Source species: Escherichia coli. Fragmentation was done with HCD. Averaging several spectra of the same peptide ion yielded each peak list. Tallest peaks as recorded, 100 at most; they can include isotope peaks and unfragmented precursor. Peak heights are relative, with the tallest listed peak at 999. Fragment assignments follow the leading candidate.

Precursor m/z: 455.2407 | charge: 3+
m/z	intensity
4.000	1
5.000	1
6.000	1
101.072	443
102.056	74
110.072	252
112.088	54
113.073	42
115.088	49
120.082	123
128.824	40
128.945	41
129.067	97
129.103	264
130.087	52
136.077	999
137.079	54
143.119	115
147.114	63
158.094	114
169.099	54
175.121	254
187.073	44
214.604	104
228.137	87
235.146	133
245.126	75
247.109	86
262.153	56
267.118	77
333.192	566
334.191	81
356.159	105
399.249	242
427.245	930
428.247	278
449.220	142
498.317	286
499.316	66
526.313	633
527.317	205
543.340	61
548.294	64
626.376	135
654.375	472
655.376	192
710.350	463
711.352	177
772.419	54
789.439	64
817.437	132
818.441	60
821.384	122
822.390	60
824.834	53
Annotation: 175.121 y1 +R, 262.153 y2 +S, 333.192 y3 +A, 710.350 y6 +YVD, 427.245 b4, 526.313 b5 +V, 654.375 b6 +Q, 817.437 b7 +Y, 158.094 y1-NH3, 245.126 y2-NH3, 821.384 y7-NH3, 399.249 a4, 498.317 a5, 626.376 a6, 789.439 a7, 187.073 int. DA, 228.137 int. VQ, 101.072 immonium Q, 112.088 immonium R-NH3, 334.191 y3 isotope, 428.247 b4 isotope, 499.316 a5 isotope, 527.317 b5 isotope, 655.376 b6 isotope, 711.352 y6 isotope, 818.441 b7 isotope, 822.390 y7-NH3 isotope
Interpretation: (+57.02)-RGGVVQYVDASR
Chance of being right: 0.99
Mods: carbamidomethylation on the N-terminus
Calculated mass: 1362.7004 Da
Residues the ladder does not order: R1-V4, V8-D9